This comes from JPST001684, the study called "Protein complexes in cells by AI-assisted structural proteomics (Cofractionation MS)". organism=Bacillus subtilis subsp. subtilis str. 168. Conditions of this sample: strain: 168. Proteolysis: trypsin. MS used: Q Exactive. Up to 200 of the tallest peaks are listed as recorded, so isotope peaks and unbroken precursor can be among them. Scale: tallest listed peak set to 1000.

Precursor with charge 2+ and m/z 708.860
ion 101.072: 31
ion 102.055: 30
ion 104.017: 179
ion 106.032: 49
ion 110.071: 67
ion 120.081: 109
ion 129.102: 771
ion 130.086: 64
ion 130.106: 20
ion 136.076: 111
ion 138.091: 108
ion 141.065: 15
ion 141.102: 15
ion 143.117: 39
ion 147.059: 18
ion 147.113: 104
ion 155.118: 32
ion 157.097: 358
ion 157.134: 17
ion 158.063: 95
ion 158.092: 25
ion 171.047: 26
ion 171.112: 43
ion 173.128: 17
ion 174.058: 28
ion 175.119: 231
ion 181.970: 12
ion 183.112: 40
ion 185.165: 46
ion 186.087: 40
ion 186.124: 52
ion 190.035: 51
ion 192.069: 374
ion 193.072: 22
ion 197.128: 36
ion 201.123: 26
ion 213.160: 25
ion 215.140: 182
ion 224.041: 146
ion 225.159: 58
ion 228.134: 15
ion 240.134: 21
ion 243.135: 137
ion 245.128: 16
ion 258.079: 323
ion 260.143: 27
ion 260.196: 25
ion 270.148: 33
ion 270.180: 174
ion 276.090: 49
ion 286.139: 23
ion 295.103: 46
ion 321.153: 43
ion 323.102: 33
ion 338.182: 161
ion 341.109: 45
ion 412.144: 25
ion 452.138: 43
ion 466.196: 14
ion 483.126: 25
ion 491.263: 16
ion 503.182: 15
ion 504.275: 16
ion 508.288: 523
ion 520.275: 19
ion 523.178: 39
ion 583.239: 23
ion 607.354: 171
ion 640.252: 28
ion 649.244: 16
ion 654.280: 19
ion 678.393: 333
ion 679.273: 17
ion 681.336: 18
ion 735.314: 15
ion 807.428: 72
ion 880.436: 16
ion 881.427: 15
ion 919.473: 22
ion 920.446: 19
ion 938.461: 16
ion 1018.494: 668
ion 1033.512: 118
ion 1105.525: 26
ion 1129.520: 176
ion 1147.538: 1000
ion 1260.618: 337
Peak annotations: 175.119 -> y1 +R, 338.182 -> y2 +Y, 508.288 -> y4 +GL, 607.354 -> y5 +V, 678.393 -> y6 +A, 807.428 -> y7 +E, 1018.494 -> y10 +N(-nh3)GG, 1147.538 -> y11 +E, 1260.618 -> y12 +L, 157.097 -> b2 +GV, 270.180 -> b3 +L, 158.092 -> y1-NH3, 321.153 -> y2-NH3, 491.263 -> y4-NH3, 1129.520 -> y11-H2O, 129.102 -> a2, 143.117 -> int(AV-CO), 171.112 -> int(AV), 185.165 -> int(VL-CO), 213.160 -> int(VL), 215.140 -> int(LE-CO), 228.134 -> int(AVG), 243.135 -> int(LE), 341.109 -> int(EN(-nh3)GG), 102.055 -> Imm-E, 136.076 -> Imm-Y, 130.106 -> a2 iso1
Putative peptide: GVLEN(-nh3)GGEAVGLYR
ID confidence: 0.70
Neutral mass: 1415.705 Da